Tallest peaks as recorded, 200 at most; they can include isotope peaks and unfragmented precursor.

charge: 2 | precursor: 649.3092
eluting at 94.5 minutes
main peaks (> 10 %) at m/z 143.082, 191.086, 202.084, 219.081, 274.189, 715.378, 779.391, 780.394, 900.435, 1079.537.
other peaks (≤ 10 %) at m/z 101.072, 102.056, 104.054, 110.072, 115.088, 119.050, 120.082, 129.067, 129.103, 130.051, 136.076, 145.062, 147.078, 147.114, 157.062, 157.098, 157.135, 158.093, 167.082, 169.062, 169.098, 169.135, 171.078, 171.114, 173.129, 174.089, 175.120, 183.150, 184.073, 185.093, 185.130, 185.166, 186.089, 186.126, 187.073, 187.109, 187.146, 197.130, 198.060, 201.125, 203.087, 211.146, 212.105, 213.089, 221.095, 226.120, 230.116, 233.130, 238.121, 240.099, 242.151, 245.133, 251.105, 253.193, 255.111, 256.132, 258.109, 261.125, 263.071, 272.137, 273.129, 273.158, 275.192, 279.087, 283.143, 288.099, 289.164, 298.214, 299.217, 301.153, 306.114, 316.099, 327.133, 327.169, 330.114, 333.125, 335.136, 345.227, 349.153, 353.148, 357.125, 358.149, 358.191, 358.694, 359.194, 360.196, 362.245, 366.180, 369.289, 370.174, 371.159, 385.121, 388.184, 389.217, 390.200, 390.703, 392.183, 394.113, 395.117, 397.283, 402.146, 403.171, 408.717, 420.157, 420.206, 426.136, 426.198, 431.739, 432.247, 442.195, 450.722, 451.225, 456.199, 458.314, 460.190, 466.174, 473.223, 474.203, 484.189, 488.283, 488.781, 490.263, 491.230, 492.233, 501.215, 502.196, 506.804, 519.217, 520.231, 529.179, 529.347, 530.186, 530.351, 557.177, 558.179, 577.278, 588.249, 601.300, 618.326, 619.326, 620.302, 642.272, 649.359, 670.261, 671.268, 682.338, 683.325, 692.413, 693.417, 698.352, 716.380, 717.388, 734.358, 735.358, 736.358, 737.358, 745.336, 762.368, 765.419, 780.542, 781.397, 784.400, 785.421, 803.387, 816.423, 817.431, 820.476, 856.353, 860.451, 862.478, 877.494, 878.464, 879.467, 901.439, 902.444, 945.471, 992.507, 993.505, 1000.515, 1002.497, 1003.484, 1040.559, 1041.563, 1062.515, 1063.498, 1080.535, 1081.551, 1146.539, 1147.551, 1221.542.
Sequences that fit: {"SMSNVPYVMNR": 0.99}
Elemental formula: C54H88N16O17S2 | Matched intensity: 45% | Cleavages seen: 8 of 10 | From protein: Acetyl-CoA acetyltransferase, mitochondrial (ACAT1, P24752) | Location: 155-165 | Precursor neutral mass: 1296.604 Da | Order taken from the database: S1-M2, Y7-V8
Peak labels:
immonium M	104.054
immonium Y	136.076
y1-NH3	158.093
internal VP-CO	169.135
internal SN-CO	174.089
y1	175.120
internal SN-H2O	184.073
a2	191.086
internal VP	197.130
internal SN	202.084
internal SN M+1	203.087
b2	219.081
internal PY-CO	233.130
internal PY	261.125
y2-NH3	272.137
internal SNV-H2O	283.143
y2	289.164
internal SNV	301.153
b3	306.114
internal MSN	333.125
internal VPY	360.196
y6++	390.200
y6++ M+1	390.703
b4-H2O	402.146
b4	420.157
y3	420.206
b5-H2O	501.215
b5-NH3	502.196
y5	682.338
y6-NH3	762.368
y6	779.391
y6 M+1	780.394
y6 M+2	781.397
y7	878.464
y7 M+1	879.467
y8	992.507
y8 M+1	993.505
y9-NH3	1062.515
y9	1079.537
y9 M+1	1080.535
Probable co-eluting peptide: M[+15.9949]MDYLQGSGETPQTDVR (3+), giving y2 274.189, b2 279.087, y3 389.217, b3 394.113, y4 490.263, b4 557.177, y5 618.326, b5 670.261, y6 715.378, y7 816.423, y8 945.471, y9 1002.497, y11 1146.539

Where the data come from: Sample source (organism): Homo sapiens. Sample conditions: method: Q Exactive, LC-MS/MS. How were the ions fragmented? By HCD.